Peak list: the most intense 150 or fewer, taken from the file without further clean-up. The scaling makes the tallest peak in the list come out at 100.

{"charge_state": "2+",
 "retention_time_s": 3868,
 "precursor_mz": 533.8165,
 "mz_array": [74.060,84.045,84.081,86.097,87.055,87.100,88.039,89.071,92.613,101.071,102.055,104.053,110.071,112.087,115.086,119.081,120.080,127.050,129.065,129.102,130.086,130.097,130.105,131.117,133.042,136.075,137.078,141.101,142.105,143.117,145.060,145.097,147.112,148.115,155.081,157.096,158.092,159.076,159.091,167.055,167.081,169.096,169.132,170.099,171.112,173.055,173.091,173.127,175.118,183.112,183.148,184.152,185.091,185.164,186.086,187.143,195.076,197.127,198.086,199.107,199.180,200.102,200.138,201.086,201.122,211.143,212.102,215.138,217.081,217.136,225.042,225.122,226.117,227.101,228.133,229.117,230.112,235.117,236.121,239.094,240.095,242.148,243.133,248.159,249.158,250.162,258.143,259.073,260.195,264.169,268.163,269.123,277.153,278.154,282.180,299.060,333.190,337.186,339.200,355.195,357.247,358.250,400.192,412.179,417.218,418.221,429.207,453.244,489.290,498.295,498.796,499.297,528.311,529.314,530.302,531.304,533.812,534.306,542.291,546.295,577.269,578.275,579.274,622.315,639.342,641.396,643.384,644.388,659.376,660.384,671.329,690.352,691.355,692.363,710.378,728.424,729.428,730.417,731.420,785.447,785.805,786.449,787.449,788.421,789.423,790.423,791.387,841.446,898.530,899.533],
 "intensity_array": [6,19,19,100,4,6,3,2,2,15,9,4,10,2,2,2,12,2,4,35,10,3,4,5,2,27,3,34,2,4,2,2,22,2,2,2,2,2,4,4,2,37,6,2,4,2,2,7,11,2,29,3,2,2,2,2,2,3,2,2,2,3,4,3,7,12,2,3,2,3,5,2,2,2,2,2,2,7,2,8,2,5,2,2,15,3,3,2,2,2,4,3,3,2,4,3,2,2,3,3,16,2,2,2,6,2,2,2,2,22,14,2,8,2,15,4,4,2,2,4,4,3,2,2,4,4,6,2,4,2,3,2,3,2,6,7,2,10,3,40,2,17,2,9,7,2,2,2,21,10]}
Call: APLGSIGNPIK (99%)
Mods: none | Bonds covered: 9 of 10 | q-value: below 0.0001 | Measured neutral mass: 1065.618 Da
Assignments:
86.097 imm(L/I)
785.447 y8
169.096 b2
129.102 y1-H2O
141.101 a2
183.148 internal PL-CO
498.295 y10^2
147.112 y1
898.530 y9
84.081 imm(K-NH3)
786.449 y8 isotope
357.247 y3
498.796 y10^2 isotope
211.143 internal PL
130.086 y1-NH3
899.533 y9 isotope
528.311 y5
173.127 internal SI-CO
728.424 y7
201.122 internal SI
710.378 b8
87.100 imm(L/I) isotope
282.180 b3
533.812 precursor^2
143.117 internal LG-CO
87.055 imm(N)
268.163 internal PLG
641.396 y6
171.112 internal LG
130.105 y1-H2O isotope
339.200 b4
258.143 internal LGS
269.123 internal GNP
184.152 internal PL-CO isotope
355.195 internal PLGS
170.099 b2 isotope
358.250 y3 isotope
260.195 y2
729.428 y7 isotope
145.060 internal GS
127.050 internal GS-H2O
183.112 internal SI-H2O
529.314 y5 isotope
489.290 y10-H2O^2
264.169 b3-H2O
212.102 internal NP
148.115 y1 isotope
142.105 a2 isotope
787.449 y8 2nd isotope
499.297 y10^2 2nd isotope

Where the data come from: Organism of origin: Sparus aurata. Sample conditions: material: skin mucus; treatment: hypoxia. The digestion used trypsin. Source instrument: Q Exactive.